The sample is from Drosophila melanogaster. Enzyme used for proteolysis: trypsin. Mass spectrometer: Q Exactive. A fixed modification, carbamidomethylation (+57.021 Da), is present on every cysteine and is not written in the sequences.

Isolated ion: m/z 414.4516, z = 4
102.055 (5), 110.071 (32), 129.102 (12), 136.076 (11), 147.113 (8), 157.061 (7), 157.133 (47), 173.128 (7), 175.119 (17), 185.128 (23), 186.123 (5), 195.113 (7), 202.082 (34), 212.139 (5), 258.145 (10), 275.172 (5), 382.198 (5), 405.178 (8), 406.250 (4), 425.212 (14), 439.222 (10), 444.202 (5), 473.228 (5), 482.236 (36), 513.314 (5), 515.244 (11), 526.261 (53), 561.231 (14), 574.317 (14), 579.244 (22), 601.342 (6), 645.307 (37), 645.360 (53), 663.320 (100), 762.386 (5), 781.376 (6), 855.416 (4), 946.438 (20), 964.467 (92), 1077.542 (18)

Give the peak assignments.
- 175.119: y1+ +R
- 425.212: y3+ +SY
- 526.261: y4+ +T
- 663.320: y5+ +H
- 762.386: y6+ +V
- 482.236: y8++ +SN
- 405.178: b3+ +KM[+15.9949]E
- 579.244: b5+ +SS
- 645.307: y5-H2O+
- 946.438: y8-NH3+
- 473.228: y8-H2O++
- 212.139: b2-CH4SO+
- 515.244: b5-CH4SO+
- 561.231: b5-H2O+
- 202.082: int. SN
- 102.055: E immonium
- 110.071: H immonium
- 136.076: Y immonium

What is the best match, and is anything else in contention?
- KM[+15.9949]ESSLSNVHTSYR (prob. 99%)

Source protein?
Male fertility factor kl5 (kl-5, Q5LJN5), residues 4046 to 4059.

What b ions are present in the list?
b3 and b5.